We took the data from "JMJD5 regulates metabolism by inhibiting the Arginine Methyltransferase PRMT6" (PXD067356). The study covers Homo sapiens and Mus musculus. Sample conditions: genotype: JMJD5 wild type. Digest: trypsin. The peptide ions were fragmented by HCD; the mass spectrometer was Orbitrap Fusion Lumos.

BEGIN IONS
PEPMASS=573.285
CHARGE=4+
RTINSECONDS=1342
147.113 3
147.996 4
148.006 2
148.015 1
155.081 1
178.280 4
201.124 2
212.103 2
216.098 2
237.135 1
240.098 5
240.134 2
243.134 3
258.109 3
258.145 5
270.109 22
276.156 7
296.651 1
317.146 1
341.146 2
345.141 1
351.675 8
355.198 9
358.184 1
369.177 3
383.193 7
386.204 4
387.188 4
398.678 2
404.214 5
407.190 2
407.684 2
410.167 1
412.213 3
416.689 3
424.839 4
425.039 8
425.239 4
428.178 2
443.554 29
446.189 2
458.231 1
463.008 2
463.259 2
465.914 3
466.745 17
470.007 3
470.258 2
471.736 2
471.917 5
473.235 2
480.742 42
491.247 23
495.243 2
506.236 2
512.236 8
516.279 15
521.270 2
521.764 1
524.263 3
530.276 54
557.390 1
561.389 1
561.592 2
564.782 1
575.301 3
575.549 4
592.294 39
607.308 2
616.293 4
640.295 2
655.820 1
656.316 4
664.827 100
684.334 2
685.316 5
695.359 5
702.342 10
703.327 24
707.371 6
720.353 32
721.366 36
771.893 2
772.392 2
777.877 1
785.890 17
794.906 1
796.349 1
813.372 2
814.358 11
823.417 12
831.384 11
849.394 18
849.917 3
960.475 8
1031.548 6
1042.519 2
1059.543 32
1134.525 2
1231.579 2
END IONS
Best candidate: SNRHSIQHVPGDIEQTSQEK, 99%
Formula: C94H152N32O35
Explained intensity: 81%
Backbone bonds with an ion: 16 of 19
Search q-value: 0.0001
Protein match: Rap guanine nucleotide exchange factor 6 (RAPGEF6, Q8TEU7)
Position in protein: 640-659
Protein's organism: Homo sapiens
Measured neutral mass: 2289.111 Da
Stretches of unproven order: S1-R3, S5-I6
Fragment annotation: 147.113 y1 | 155.081 internal PG | 201.124 internal SI | 216.098 internal SQ | 237.135 internal HV | 240.098 internal EQ-H2O | 243.134 internal IE | 258.109 internal EQ | 258.145 y2-H2O | 270.109 internal PGD | 276.156 y2 | 296.651 y5 2+ | 317.146 internal QTS | 345.141 internal SQE | 351.675 y6-H2O 2+ | 358.184 b3 | 369.177 internal VPGD | 383.193 internal PGDI | 386.204 b10 3+ | 387.188 y3-NH3 | 404.214 y3 | 412.213 b7 2+ | 416.689 y7-NH3 2+ | 443.554 b12 3+ | 446.189 internal EQTS | 471.736 b8-H2O 2+ | 473.235 y4-H2O | 480.742 b8 2+ | 491.247 y4 | 495.243 b4 | 512.236 internal PGDIE | 521.270 b9-H2O 2+ | 521.764 b9-NH3 2+ | 524.263 b14 3+ | 530.276 b9 2+ | 592.294 y5 | 607.308 b11 2+ | 616.293 y11 2+ | 640.295 internal PGDIEQ | 655.820 b12-H2O 2+ | 656.316 b12-NH3 2+ | 664.827 b12 2+ | 695.359 b6 | 702.342 y6-H2O | 703.327 y6-NH3 | 720.353 y6 | 721.366 b13 2+ | 785.890 b14 2+ | 823.417 b7 | 831.384 y7-H2O | 849.394 y7 | 849.917 b15 2+ | 960.475 b8 | 1031.548 a9 | 1042.519 b9-NH3 | 1059.543 b9 | 1134.525 y10 | 1231.579 y11